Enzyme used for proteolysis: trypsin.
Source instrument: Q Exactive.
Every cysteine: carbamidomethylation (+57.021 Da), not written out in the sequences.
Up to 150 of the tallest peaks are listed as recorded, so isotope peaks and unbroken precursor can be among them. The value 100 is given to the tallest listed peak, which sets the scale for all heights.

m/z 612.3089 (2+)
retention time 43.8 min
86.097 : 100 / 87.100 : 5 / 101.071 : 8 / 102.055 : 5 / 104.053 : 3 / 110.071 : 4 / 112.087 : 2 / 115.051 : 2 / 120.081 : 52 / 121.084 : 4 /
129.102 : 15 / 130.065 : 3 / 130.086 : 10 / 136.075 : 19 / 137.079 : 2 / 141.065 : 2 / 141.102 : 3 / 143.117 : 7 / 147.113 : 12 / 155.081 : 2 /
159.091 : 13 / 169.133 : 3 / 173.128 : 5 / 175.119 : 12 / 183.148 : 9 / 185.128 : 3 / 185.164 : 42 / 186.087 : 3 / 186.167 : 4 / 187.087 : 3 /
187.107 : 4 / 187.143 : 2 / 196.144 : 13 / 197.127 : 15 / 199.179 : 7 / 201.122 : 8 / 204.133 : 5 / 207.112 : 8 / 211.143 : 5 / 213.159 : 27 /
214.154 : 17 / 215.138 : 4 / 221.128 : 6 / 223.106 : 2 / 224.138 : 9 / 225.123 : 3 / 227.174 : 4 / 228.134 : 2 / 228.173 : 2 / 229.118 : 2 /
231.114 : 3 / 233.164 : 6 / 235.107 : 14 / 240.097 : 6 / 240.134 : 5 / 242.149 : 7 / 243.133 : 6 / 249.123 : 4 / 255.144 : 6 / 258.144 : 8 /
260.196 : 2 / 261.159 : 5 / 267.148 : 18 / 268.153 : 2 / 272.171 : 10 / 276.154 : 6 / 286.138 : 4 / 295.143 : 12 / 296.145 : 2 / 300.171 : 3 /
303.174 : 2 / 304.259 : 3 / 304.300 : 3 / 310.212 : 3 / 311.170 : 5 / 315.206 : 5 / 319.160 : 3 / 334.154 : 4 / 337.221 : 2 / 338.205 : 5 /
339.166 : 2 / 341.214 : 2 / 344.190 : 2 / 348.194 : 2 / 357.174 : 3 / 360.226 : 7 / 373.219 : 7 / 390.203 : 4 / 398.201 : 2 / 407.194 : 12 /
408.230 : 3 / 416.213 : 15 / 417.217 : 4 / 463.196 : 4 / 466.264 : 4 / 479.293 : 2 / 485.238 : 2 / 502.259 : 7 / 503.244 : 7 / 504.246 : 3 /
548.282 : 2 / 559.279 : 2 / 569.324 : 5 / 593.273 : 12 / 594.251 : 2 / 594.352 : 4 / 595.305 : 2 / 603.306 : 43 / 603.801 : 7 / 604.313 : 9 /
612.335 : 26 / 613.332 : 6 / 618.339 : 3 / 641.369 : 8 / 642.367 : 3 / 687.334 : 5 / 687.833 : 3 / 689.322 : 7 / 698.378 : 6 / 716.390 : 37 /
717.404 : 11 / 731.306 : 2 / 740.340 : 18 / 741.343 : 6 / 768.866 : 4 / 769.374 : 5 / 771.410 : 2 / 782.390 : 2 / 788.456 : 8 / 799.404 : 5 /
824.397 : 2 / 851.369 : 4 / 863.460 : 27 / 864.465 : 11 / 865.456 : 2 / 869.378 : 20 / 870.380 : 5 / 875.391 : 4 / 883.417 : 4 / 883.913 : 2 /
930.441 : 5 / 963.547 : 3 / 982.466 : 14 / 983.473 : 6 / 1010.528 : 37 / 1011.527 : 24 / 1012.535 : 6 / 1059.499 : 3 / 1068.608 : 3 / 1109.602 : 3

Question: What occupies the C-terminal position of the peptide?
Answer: Residue: lysine (K).

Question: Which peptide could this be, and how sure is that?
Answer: QLIEFWMEK
Confidence in the match: 99%

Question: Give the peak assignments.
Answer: 147.113 (y1) | 276.154 (y2) | 407.194 (y3) | 593.273 (y4) | 740.340 (y5) | 869.378 (y6) | 982.466 (y7) | 548.282 (y8++) | 242.149 (b2) | 129.102 (y1-H2O) | 130.086 (y1-NH3) | 258.144 (y2-H2O) | 851.369 (y6-H2O) | 224.138 (b2-H2O) | 225.123 (b2-NH3) | 337.221 (b3-H2O) | 338.205 (b3-NH3) | 466.264 (b4-H2O) | 799.404 (b6-H2O) | 930.441 (b7-H2O) | 1059.499 (b8-H2O) | 101.071 (a1) | 214.154 (a2) | 603.306 (p-H2O++) | 390.203 (internal-IEF) | 463.196 (internal-EFW) | 86.097 (L/I immonium) | 102.055 (E immonium) | 104.053 (M immonium) | 120.081 (F immonium) | 159.091 (W immonium) | 87.100 (L/I immonium isotope) | 121.084 (F immonium isotope) | 741.343 (y5 isotope) | 870.380 (y6 isotope) | 983.473 (y7 isotope)

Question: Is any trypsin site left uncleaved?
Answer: Count: 0.

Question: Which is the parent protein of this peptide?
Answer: Sedoheptulose-1,7-bisphosphatase (TGGT1_235700, A0A125YJ67), residues 224 to 232.

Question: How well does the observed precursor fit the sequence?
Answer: The m/z should be 612.3101 in theory, so the error is -1.9 ppm.